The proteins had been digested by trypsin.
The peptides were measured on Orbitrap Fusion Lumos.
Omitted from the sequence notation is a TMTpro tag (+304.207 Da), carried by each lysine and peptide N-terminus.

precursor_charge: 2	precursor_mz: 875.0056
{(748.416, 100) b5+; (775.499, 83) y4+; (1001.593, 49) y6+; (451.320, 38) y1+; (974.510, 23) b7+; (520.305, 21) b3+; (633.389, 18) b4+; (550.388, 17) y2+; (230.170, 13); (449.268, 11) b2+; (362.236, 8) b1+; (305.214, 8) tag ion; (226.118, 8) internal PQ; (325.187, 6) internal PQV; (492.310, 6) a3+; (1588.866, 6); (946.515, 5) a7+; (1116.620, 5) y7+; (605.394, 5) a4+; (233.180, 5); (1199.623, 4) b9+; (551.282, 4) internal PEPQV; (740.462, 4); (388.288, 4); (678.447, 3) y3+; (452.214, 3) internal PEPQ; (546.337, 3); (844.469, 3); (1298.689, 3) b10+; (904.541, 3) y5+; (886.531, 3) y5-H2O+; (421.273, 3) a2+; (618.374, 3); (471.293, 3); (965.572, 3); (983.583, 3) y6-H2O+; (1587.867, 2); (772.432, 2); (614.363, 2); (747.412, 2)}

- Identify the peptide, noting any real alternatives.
    GSALDPEPQVK - confident, 99%

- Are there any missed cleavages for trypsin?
  None present.

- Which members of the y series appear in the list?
  y1, y2, y3, y4, y5, y6 and y7.

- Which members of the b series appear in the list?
  b1, b2, b3, b4, b5, b7, b9 and b10.